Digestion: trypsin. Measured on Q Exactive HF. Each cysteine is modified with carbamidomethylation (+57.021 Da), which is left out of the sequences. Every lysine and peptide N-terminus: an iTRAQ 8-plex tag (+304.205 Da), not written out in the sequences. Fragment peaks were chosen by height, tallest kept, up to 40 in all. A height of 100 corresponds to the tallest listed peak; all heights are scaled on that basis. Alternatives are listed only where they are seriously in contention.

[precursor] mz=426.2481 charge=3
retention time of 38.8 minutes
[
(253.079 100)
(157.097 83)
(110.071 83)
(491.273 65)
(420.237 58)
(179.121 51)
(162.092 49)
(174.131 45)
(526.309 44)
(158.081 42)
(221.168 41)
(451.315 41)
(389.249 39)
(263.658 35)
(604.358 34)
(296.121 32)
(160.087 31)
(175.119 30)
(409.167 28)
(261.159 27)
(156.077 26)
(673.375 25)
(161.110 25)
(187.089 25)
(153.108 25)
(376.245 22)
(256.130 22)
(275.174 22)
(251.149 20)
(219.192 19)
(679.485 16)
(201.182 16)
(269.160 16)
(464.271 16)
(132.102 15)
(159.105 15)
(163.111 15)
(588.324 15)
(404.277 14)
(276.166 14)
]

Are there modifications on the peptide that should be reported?
No reportable modification.

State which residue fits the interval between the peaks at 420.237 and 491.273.
Difference 71.036, in line with alanine (A) (residue mass 71.037).

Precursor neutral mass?
With 1.00728 as the proton mass, (m/z − 1.00728) × 3 = 1275.722 Da.

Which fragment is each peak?
* 175.119 = y1
* 276.166 = y2
* 389.249 = y3
* 526.309 = y4
* 263.658 = y4^2
* 673.375 = y5
* 420.237 = b1
* 491.273 = b2
* 604.358 = b3
* 110.071 = imm(H)

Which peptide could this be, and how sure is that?
DALFHLTR
Reliability: almost certain, 99%
Competing matches: none

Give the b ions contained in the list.
b1, b2 and b3.